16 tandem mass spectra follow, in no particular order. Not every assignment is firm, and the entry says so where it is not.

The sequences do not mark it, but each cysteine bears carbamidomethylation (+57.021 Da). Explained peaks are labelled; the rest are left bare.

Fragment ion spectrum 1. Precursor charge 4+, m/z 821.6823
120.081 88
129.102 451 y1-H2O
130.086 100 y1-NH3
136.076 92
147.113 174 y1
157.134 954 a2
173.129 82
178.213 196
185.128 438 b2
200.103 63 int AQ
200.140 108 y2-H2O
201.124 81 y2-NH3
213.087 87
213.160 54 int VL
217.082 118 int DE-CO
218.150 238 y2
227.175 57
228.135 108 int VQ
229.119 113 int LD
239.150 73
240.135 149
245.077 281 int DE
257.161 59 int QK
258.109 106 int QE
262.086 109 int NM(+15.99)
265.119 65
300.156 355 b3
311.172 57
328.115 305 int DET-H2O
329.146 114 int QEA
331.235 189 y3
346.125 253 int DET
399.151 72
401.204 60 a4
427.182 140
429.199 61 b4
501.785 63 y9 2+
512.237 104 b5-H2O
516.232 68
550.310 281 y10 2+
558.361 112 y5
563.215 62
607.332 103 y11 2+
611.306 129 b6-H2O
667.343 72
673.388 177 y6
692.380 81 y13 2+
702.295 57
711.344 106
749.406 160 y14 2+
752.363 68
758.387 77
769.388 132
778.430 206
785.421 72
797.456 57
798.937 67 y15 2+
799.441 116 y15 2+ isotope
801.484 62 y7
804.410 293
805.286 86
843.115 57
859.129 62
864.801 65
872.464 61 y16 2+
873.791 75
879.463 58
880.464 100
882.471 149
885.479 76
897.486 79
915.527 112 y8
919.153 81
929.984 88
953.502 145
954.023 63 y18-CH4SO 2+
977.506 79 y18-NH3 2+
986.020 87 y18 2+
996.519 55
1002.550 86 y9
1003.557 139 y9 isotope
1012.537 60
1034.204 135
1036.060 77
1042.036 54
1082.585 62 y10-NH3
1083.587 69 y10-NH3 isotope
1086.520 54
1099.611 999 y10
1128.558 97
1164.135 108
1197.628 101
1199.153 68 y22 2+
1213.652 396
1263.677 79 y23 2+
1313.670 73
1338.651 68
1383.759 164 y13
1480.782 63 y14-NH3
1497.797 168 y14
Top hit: ALDETVQEAQKVLNM(+15.99)VNGLNPSNKDQVLAK as its M+1 isotope
Probability correct: 98%
Formula: C139H236N40O49S; Cleavages seen: 20 of 29

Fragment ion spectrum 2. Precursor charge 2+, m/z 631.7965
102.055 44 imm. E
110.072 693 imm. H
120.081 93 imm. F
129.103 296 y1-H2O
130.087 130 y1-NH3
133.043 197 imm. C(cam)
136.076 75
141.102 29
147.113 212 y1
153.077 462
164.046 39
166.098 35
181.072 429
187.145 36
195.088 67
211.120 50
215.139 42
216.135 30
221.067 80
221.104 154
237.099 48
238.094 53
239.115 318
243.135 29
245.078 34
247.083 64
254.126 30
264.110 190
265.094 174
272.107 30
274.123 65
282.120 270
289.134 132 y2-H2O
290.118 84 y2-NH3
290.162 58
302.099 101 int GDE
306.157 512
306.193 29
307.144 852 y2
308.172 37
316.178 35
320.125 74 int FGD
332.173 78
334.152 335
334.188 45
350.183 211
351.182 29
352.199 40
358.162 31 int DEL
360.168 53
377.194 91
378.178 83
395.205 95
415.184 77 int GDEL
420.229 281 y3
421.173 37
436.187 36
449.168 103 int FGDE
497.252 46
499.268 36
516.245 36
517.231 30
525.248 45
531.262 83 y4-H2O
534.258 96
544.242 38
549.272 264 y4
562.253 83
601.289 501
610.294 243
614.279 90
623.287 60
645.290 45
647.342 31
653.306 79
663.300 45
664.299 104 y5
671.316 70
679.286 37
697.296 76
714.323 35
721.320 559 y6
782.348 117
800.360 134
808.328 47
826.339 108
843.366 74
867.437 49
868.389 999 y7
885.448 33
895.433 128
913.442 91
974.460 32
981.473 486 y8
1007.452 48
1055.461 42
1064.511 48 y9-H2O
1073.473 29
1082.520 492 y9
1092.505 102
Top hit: (+42.01)-HTLFGDELCK as its M+1 isotope
Probability correct: 90%
Formula: C55H84N14O18S; Cleavages seen: 9 of 9

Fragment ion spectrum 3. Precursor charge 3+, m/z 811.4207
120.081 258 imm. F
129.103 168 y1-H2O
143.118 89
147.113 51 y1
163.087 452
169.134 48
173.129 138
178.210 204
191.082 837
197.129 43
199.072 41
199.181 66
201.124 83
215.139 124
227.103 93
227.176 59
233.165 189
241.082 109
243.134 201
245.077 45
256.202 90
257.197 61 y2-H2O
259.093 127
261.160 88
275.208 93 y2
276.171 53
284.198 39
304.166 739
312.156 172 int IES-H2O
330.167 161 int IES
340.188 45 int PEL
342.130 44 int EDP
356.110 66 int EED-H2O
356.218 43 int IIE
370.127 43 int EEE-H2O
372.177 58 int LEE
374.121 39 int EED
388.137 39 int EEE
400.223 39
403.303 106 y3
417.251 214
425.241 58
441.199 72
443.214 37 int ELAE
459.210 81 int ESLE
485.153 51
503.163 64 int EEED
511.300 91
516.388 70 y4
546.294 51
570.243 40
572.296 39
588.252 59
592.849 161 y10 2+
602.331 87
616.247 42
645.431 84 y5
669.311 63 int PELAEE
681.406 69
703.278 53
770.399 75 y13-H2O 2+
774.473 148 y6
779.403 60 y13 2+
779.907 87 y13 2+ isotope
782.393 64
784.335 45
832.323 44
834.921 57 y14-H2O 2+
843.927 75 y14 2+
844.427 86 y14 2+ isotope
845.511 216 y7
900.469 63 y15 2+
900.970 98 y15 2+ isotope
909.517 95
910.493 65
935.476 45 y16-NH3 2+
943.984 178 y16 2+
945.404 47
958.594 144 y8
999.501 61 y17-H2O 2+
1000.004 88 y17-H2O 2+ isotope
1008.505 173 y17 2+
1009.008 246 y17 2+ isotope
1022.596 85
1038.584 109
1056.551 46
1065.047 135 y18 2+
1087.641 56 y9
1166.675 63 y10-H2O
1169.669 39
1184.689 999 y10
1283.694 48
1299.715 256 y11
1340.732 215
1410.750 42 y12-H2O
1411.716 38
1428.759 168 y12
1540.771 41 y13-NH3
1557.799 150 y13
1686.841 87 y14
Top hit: (+42.01)-FIIESLEEEDPELAEEIKKK as its M+1 isotope
Probability correct: 99%
Formula: C109H175N23O39; Cleavages seen: 18 of 19

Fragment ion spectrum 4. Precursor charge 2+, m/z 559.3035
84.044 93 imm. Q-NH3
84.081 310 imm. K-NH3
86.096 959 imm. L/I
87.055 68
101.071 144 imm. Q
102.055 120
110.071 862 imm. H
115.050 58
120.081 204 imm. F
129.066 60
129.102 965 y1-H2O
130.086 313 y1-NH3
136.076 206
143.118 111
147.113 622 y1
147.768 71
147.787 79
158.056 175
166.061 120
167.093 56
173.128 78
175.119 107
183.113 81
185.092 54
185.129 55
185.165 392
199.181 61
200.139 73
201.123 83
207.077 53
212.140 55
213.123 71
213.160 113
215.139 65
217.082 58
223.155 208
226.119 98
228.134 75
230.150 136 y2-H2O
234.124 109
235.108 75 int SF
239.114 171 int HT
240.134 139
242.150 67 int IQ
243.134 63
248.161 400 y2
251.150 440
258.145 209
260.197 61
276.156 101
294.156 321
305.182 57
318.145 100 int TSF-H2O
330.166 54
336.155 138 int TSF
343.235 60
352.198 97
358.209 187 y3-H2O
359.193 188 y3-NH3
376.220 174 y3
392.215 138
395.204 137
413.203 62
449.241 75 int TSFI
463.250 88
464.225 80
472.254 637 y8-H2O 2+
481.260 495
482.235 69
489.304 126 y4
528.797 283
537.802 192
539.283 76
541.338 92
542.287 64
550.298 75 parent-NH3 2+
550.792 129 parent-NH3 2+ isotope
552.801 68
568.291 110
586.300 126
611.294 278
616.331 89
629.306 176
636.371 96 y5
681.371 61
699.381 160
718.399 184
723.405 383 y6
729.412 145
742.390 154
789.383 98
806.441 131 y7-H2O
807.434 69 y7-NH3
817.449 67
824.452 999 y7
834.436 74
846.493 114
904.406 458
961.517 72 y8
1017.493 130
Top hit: (+42.01)-LHTSFIQTK as its M+1 isotope
Probability correct: 90%
Formula: C51H81N13O15; Cleavages seen: 8 of 8

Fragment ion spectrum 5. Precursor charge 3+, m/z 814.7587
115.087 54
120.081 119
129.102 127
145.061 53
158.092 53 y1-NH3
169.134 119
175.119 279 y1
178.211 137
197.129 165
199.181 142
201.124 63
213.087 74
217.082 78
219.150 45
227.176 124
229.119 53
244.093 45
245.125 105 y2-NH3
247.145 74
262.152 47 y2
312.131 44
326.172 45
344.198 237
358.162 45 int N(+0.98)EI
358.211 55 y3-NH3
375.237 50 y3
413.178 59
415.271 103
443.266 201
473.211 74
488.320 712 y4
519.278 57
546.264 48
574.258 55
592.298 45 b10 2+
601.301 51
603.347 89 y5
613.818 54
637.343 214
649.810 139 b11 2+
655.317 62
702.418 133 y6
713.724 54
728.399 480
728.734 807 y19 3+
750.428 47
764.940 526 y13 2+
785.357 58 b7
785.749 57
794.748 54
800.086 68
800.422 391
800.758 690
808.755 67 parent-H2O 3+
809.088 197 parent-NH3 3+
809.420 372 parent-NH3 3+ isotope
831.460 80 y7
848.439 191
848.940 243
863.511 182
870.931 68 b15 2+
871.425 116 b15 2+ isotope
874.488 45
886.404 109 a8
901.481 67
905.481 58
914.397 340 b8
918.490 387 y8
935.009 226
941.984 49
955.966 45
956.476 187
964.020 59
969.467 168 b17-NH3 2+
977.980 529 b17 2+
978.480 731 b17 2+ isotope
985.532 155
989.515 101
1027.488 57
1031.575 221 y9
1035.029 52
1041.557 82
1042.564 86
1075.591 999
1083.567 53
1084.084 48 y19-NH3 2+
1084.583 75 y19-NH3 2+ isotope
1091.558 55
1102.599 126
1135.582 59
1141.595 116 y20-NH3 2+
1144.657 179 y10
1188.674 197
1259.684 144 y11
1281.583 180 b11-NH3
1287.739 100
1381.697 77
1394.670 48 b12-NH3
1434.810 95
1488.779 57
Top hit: (+42.01)-TDGRTPN(+0.98)EIRDIISEVDILSR
Probability correct: 98%
Formula: C102H172N30O39; Cleavages seen: 14 of 20

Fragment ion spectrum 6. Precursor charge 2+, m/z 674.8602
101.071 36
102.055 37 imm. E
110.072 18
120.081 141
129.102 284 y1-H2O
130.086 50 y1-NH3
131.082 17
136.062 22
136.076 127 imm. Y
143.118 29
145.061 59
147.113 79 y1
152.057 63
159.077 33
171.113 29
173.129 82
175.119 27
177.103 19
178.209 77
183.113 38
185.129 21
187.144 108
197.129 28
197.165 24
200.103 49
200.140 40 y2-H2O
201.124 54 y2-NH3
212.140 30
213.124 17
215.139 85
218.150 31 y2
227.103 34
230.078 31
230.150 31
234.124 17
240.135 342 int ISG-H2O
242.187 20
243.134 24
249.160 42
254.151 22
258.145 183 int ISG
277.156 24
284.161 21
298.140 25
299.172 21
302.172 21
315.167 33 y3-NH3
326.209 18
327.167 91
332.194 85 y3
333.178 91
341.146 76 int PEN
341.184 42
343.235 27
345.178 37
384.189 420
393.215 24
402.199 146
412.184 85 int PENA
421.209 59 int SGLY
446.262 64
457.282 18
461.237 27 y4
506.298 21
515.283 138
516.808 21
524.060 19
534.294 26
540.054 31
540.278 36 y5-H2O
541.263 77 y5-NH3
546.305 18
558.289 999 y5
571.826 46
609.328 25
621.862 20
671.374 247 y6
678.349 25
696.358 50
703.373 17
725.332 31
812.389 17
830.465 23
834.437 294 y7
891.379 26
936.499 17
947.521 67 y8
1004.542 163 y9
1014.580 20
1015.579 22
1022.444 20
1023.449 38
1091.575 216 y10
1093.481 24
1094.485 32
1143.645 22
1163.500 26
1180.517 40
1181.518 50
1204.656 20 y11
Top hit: (+42.01)-TISGLYIPENAK as its M+1 isotope
Probability correct: 99%
Formula: C61H98N14O20; Cleavages seen: 11 of 11

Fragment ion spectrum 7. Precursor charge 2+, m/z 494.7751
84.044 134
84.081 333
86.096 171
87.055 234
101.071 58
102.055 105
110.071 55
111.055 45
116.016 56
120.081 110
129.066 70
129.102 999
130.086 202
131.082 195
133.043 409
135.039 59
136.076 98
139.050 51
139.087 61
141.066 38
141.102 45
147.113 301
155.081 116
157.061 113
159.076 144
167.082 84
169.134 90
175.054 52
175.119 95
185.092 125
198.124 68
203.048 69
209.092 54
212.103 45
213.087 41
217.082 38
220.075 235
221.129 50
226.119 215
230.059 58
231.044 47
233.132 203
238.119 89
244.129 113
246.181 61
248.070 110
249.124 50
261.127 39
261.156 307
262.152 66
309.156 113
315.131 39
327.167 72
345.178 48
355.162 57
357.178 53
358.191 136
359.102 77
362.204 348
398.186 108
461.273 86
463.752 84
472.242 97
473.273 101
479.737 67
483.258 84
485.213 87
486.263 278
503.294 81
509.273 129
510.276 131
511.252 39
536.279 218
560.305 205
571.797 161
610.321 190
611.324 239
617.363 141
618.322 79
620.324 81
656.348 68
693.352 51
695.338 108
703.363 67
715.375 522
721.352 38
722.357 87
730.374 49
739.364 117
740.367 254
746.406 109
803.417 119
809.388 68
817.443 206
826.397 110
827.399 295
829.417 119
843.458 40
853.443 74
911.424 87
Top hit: no peptide assigned

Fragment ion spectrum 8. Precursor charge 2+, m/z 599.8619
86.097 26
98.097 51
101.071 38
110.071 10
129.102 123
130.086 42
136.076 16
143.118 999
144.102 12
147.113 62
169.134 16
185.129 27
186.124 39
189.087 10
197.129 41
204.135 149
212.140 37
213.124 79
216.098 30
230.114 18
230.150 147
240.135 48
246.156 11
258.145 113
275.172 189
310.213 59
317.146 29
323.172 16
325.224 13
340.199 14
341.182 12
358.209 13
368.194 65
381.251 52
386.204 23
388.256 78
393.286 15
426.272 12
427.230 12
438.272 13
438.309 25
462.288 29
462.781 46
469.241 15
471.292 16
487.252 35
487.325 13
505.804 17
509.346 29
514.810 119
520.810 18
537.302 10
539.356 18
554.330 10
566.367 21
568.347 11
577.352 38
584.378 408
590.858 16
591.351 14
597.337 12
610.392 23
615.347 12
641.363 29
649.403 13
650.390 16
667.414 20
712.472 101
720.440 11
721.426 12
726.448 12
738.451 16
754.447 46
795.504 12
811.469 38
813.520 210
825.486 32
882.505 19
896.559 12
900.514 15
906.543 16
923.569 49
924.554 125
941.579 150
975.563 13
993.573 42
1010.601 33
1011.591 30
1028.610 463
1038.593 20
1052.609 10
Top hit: no peptide assigned

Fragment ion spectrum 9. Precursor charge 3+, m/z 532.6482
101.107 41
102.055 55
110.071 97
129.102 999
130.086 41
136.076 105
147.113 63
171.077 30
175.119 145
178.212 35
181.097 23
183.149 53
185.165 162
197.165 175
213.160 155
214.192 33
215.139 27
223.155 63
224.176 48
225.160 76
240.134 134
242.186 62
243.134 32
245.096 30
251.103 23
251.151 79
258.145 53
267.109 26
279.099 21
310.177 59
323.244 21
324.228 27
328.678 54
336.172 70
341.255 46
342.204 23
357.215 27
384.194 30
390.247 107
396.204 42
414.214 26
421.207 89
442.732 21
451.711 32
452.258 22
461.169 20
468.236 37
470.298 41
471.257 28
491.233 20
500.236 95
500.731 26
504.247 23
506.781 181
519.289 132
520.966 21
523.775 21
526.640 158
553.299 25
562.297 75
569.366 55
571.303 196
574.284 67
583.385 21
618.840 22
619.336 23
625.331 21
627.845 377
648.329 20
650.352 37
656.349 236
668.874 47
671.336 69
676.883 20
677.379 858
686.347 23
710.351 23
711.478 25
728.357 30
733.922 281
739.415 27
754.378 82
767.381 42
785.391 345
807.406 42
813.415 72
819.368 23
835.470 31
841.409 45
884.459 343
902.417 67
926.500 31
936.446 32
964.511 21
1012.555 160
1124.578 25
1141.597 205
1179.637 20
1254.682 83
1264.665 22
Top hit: unassigned

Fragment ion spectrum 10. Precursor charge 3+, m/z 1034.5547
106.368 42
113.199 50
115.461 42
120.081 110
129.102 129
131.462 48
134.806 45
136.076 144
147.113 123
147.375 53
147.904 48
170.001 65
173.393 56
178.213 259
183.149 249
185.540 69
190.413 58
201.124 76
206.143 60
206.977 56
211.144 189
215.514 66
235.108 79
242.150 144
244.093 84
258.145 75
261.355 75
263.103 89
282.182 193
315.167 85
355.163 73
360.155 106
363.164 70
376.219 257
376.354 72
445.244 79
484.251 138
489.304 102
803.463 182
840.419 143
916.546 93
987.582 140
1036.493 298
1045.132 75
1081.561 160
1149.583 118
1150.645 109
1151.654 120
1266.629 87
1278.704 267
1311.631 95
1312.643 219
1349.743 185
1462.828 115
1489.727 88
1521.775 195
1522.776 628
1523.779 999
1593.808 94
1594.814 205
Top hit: no confident match

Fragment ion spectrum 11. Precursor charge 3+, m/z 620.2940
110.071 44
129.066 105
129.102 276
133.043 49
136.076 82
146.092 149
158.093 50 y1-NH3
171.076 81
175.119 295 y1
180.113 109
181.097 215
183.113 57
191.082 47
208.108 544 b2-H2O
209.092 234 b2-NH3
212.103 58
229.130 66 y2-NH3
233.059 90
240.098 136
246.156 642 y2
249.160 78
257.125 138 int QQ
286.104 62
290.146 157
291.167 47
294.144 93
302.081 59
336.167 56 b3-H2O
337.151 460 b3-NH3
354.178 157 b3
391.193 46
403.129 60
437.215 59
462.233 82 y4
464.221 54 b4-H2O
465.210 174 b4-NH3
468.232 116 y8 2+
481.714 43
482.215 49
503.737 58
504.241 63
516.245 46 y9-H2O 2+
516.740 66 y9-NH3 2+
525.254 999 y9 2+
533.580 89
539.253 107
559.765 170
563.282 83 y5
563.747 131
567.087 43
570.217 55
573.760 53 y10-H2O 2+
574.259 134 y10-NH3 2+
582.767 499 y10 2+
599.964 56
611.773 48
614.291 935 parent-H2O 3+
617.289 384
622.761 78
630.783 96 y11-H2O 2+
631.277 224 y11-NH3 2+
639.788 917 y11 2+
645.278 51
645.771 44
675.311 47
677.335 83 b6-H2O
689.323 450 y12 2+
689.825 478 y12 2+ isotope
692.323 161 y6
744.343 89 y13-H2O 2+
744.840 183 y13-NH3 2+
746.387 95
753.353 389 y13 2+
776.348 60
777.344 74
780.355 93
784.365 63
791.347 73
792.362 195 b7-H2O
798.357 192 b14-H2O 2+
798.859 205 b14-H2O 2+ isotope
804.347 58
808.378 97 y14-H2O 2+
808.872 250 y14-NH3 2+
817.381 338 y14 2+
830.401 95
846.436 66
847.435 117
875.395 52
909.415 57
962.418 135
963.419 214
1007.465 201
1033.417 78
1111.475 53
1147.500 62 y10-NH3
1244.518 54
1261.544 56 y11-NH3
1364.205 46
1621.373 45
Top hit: QPQQVNN(+0.98)NSRETSEAR
Probability correct: 95%
Formula: C72H119N27O31; Cleavages seen: 12 of 15

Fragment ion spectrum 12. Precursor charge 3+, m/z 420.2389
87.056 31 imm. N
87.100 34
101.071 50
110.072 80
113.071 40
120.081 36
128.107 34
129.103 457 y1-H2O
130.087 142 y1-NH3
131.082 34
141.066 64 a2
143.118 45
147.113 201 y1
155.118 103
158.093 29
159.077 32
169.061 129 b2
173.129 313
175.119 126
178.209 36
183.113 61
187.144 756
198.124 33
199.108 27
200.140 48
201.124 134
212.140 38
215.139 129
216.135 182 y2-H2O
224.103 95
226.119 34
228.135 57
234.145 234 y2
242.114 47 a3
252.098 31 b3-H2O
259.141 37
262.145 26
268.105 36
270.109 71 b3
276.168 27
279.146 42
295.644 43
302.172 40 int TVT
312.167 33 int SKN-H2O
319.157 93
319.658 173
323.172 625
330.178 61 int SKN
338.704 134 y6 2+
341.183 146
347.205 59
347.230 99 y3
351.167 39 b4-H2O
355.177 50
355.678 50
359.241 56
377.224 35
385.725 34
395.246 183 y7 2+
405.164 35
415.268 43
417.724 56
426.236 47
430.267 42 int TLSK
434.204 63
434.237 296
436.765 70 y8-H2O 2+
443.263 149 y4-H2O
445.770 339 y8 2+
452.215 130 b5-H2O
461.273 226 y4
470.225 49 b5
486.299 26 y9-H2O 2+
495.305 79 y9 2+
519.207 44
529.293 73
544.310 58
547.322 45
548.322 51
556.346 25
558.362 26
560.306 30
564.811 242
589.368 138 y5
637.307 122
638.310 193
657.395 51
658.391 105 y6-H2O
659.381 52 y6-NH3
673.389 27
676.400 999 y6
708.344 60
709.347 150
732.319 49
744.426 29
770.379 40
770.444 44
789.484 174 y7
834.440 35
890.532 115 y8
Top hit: (-18.01)-EGTVTLSKNISK
Probability correct: 99%
Formula: C54H95N15O19; Cleavages seen: 10 of 11

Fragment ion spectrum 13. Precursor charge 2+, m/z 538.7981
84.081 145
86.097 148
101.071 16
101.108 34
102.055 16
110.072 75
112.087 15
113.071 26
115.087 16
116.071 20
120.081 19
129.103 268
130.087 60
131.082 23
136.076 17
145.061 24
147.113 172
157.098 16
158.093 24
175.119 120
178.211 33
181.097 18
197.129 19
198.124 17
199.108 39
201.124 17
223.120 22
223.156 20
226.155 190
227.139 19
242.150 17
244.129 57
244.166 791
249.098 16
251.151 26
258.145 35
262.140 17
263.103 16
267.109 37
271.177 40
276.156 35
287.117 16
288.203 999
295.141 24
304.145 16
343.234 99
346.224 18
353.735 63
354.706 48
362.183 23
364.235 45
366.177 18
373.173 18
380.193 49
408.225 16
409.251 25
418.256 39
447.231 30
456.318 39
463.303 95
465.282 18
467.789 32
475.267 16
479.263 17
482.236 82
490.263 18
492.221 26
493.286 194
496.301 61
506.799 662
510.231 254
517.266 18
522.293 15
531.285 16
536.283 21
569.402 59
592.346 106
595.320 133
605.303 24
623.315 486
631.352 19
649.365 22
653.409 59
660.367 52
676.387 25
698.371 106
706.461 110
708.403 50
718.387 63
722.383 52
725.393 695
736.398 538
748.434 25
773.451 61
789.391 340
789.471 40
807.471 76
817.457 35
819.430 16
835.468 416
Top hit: unknown

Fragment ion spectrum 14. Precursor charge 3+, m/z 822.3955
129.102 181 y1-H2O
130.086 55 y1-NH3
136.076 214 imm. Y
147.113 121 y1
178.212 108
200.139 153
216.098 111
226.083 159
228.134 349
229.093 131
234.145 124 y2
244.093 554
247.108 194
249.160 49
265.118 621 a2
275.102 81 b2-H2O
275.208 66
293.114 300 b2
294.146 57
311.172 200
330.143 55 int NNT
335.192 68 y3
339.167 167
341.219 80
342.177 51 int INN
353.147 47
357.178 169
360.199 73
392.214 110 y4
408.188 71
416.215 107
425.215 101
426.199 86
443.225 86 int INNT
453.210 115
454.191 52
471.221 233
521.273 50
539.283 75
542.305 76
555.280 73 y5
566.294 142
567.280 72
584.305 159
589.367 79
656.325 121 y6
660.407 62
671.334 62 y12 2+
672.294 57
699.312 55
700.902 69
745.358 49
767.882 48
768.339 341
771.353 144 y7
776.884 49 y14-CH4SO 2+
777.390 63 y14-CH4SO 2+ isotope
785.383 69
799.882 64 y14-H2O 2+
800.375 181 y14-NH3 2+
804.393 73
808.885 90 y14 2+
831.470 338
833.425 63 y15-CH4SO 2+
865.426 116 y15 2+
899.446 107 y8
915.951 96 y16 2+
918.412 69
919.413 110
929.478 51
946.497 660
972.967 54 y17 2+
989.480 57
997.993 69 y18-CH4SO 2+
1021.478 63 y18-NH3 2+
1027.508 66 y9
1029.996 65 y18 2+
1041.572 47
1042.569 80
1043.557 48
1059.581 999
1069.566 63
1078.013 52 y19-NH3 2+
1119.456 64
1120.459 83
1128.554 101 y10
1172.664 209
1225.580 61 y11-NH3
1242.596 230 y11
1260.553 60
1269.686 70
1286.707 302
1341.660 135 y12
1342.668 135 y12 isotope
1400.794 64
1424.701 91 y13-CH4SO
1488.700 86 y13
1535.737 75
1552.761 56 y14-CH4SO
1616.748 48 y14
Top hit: EYINNTIQM(+15.99)VNTQKDTYGTSK as its M+1 isotope
Probability correct: 90%
Formula: C104H166N28O39S; Cleavages seen: 19 of 20

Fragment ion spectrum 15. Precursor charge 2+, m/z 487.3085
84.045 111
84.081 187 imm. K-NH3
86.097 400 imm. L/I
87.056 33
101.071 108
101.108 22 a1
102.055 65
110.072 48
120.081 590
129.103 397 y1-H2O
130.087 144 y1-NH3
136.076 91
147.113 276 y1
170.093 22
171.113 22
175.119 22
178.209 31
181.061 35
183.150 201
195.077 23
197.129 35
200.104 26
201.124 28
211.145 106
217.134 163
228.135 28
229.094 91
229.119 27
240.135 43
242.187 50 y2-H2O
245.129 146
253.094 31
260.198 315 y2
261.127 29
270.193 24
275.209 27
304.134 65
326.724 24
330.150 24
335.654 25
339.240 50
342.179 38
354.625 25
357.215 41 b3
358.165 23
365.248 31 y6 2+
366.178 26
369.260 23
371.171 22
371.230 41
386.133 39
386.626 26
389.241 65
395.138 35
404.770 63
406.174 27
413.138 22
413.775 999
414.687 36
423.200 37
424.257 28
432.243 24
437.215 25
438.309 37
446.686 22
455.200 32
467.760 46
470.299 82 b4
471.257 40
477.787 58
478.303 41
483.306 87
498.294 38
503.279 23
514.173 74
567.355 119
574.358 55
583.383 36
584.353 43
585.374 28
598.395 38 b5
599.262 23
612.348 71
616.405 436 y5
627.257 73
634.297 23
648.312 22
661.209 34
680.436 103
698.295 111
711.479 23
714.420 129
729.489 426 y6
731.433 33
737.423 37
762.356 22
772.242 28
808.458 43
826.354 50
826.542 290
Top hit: KDILKN(+0.98)IK as its M+1 isotope
Probability correct: 98%
Formula: C44H81N11O13; Cleavages seen: 6 of 7

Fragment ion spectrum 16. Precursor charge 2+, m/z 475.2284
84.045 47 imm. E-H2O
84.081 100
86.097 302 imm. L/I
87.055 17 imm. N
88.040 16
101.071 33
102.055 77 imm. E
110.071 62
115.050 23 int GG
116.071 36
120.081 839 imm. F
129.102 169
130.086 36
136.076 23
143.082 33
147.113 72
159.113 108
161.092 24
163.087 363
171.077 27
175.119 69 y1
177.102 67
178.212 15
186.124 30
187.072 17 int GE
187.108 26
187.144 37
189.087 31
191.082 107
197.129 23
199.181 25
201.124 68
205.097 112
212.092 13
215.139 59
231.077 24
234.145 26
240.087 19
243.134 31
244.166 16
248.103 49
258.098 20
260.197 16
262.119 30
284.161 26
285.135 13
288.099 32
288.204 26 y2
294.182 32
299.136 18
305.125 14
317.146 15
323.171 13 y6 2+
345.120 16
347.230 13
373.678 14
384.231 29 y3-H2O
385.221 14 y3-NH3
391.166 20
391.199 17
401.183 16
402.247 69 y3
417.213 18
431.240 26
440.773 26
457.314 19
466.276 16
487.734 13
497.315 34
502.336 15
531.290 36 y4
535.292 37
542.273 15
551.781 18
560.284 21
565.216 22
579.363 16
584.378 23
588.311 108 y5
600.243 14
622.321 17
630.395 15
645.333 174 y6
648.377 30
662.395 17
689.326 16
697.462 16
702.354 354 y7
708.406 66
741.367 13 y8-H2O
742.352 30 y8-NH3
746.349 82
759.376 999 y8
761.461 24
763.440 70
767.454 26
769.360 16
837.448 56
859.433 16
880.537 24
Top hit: (+42.01)-FGGGGENIR as its M+1 isotope
Probability correct: 90%
Formula: C40H61N13O14; Cleavages seen: 8 of 8

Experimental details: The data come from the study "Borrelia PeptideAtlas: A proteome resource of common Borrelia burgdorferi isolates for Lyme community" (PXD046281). Material from Borreliella burgdorferi was analysed. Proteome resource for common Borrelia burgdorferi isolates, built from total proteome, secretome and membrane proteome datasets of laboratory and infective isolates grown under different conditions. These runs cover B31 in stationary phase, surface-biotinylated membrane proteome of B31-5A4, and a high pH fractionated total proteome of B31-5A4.